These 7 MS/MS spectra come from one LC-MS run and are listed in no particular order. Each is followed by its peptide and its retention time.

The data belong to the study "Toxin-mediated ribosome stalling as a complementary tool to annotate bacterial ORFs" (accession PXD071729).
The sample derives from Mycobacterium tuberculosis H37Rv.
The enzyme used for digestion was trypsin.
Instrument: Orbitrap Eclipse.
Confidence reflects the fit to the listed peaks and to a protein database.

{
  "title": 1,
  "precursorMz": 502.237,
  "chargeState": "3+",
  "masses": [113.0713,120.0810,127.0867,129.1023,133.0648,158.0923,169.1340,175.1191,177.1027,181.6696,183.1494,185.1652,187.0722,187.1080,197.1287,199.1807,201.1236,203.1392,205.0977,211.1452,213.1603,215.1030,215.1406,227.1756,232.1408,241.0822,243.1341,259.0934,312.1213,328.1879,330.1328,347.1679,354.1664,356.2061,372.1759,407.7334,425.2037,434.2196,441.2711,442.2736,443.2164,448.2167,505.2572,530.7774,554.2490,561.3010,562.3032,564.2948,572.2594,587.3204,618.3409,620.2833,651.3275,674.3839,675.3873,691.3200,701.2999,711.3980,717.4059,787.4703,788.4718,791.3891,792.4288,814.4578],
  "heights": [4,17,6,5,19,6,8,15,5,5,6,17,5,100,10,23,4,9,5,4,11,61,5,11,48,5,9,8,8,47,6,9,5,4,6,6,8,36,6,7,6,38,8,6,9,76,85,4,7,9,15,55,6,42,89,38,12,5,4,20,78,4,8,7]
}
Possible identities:
  EAELEEIAGEGAMR | 98%
Peaks accounted for: 620.2833 -> y6, 691.3200 -> y7, 434.2196 -> y4, 175.1191 -> y1, 701.2999 -> b6, 554.2490 -> b5-H2O, 312.1213 -> b3-H2O, 425.2037 -> b4-H2O, 572.2594 -> b5, 330.1328 -> b3, 443.2164 -> b4, 158.0923 -> y1-NH3
Probable second peptide in the scan: DVLLLTDGR/2 at m/z 501.29, with 215.1030 -> b2, 232.1408 -> y2, 328.1879 -> b3, 347.1679 -> y3, 441.2711 -> b4, 448.2167 -> y4, 561.3010 -> y5, 674.3839 -> y6, 787.4703 -> y7
RT (min): 75.0

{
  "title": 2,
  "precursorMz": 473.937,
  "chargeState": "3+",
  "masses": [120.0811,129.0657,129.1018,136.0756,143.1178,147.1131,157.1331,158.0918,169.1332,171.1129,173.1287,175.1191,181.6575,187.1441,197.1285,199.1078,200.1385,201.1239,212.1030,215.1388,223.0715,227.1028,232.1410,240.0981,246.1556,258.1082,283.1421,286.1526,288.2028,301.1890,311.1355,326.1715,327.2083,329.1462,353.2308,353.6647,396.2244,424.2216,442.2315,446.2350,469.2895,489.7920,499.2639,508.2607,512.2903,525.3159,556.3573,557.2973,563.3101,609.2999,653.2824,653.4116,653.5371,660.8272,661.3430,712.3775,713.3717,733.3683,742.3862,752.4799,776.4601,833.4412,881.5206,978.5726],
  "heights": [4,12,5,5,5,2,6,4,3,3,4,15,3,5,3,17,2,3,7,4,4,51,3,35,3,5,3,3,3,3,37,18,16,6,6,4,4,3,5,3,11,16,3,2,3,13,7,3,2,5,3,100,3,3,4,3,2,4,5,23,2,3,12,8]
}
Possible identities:
  EQALPEVPVRPGK | 99%
Peaks accounted for: 653.4116 -> y6, 227.1028 -> internal PE, 311.1355 -> b3-H2O, 240.0981 -> b2-H2O, 752.4799 -> y7, 326.1715 -> internal PEV, 199.1078 -> internal PE-CO, 327.2083 -> y6++, 489.7920 -> y9++, 881.5206 -> y8, 978.5726 -> y9, 556.3573 -> y5, 353.2308 -> internal PVR, 329.1462 -> b3, 258.1082 -> b2, 129.1018 -> y1-H2O, 442.2315 -> b4, 424.2216 -> b4-H2O, 197.1285 -> internal VP, 301.1890 -> y3, 169.1332 -> internal VP-CO, 147.1131 -> y1
RT (min): 60.7

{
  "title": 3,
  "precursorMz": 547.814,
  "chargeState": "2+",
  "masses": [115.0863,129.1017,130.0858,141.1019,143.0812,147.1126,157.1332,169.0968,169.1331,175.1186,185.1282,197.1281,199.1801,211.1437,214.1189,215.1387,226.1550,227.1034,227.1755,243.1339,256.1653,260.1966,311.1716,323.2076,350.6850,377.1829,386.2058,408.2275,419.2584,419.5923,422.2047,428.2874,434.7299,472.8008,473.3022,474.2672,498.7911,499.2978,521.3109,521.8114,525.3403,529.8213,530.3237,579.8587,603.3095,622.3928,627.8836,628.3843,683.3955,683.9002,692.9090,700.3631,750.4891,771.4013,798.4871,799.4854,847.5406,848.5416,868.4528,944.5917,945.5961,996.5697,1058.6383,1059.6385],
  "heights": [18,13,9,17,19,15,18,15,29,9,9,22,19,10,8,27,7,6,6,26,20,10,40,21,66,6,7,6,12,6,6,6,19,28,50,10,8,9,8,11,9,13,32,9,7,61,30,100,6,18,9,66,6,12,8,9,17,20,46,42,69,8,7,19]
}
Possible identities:
  LLPAPEAIDR | 99%
Peaks accounted for: 700.3631 -> y6, 350.6850 -> y6++, 868.4528 -> y8, 434.7299 -> y8++, 199.1801 -> a2, 771.4013 -> y7, 474.2672 -> y4, 175.1186 -> y1, 386.2058 -> y7++, 603.3095 -> y5, 227.1755 -> b2
Probable second peptide in the scan: AALEPVNPPKPPPAIK/3 at m/z 546.99, with 143.0812 -> b2, 147.1126 -> y1, 256.1653 -> b3, 260.1966 -> y2, 428.2874 -> y4, 525.3403 -> y5, 622.3928 -> y6, 750.4891 -> y7, 847.5406 -> y8, 944.5917 -> y9, 1058.6383 -> y10
RT (min): 65.6

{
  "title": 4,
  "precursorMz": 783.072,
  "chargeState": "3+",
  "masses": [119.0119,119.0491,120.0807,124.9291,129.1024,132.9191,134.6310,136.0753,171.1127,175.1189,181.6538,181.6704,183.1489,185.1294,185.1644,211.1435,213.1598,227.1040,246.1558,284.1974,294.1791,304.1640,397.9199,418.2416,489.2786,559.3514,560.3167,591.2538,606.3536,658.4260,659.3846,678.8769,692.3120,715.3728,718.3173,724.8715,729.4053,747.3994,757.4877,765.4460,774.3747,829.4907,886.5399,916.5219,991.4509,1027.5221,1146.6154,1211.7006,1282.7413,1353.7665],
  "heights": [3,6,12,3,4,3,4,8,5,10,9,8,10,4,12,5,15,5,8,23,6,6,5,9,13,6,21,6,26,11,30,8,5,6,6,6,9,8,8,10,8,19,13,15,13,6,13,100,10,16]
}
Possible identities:
  DGLC(cam)FVDLAPITESGIVAATAAR | 99%
Peaks accounted for: 659.3846 -> y7, 284.1974 -> internal IVA, 560.3167 -> y6, 829.4907 -> y9, 916.5219 -> y10, 1146.6154 -> y12, 991.4509 -> b9, 489.2786 -> y5, 120.0807 -> imm(F), 175.1189 -> y1, 418.2416 -> y4, 246.1558 -> y2, 678.8769 -> y14++, 692.3120 -> b6
RT (min): 114.4

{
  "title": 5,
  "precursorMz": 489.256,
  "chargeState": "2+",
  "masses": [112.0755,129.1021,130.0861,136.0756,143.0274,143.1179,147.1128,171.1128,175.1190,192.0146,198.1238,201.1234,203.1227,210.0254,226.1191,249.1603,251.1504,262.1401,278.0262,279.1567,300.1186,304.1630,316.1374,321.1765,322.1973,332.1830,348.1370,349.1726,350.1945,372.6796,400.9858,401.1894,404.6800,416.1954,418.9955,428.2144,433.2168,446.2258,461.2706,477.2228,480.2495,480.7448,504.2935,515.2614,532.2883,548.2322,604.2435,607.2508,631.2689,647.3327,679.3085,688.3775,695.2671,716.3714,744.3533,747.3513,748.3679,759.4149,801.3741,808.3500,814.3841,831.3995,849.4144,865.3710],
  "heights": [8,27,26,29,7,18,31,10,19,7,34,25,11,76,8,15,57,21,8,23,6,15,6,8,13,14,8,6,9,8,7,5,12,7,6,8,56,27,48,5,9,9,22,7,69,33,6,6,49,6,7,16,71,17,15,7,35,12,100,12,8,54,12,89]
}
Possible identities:
  RFEVPSDK | 99%
Peaks accounted for: 532.2883 -> b4, 433.2168 -> b3, 831.3995 -> b7, 147.1128 -> y1, 446.2258 -> y4, 129.1021 -> y1-H2O, 130.0861 -> y1-NH3, 504.2935 -> a4, 262.1401 -> y2, 716.3714 -> b6, 688.3775 -> a6, 480.7448 -> p-NH3++, 480.2495 -> p-H2O++, 428.2144 -> y4-H2O, 515.2614 -> b4-NH3, 300.1186 -> internal PSD, 349.1726 -> y3
Probable second peptide in the scan: IGIM(ox)DEER/2 at m/z 489.73, with 171.1128 -> b2, 175.1190 -> y1, 304.1630 -> y2, 548.2322 -> y4, 695.2671 -> y5, 808.3500 -> y6, 865.3710 -> y7
RT (min): 39.4

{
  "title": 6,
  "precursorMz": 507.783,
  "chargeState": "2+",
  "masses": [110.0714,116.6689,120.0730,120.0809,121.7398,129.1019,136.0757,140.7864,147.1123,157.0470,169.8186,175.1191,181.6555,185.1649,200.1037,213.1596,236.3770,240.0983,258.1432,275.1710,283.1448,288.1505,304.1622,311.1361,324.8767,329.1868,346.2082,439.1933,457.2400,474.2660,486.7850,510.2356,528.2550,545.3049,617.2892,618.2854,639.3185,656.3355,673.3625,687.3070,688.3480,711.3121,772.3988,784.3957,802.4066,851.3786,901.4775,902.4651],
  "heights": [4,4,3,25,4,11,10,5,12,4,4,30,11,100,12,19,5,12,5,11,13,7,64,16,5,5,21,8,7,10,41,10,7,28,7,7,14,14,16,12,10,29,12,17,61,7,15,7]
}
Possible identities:
  LVEQAQAQK | 99%
Peaks accounted for: 185.1649 -> a2, 802.4066 -> y7, 545.3049 -> y5, 346.2082 -> y3, 213.1596 -> b2, 784.3957 -> y7-H2O, 673.3625 -> y6, 901.4775 -> y8, 656.3355 -> y6-NH3, 200.1037 -> internal QA, 147.1123 -> y1, 275.1710 -> y2, 129.1019 -> y1-H2O, 474.2660 -> y4, 457.2400 -> y4-NH3, 258.1432 -> y2-NH3
RT (min): 23.5

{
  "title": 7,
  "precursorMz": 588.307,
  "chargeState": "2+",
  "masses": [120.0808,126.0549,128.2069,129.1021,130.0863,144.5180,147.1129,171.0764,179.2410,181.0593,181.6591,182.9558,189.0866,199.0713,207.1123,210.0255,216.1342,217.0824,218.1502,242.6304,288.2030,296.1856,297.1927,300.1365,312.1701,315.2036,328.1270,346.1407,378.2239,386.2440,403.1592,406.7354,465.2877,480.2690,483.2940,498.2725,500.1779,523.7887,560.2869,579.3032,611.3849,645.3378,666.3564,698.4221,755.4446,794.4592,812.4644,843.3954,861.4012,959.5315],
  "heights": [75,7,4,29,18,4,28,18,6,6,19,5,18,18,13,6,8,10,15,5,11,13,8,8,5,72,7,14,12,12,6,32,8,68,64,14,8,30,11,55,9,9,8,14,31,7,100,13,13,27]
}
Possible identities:
  ESFGGSKPAPAK | 99%
Peaks accounted for: 812.4644 -> y9, 120.0808 -> imm(F), 315.2036 -> y3, 480.2690 -> y10++, 483.2940 -> y5, 579.3032 -> p-H2O++, 406.7354 -> y9++, 755.4446 -> y8, 523.7887 -> y11++, 129.1021 -> y1-H2O, 147.1129 -> y1, 959.5315 -> y10, 199.0713 -> b2-H2O, 130.0863 -> y1-NH3, 189.0866 -> a2, 218.1502 -> y2, 346.1407 -> b3-H2O, 698.4221 -> y7, 843.3954 -> b9-H2O, 386.2440 -> y4, 378.2239 -> y8++, 217.0824 -> b2, 611.3849 -> y6, 216.1342 -> internal SK, 297.1927 -> y3-H2O, 794.4592 -> y9-H2O, 403.1592 -> b4-H2O
RT (min): 27.0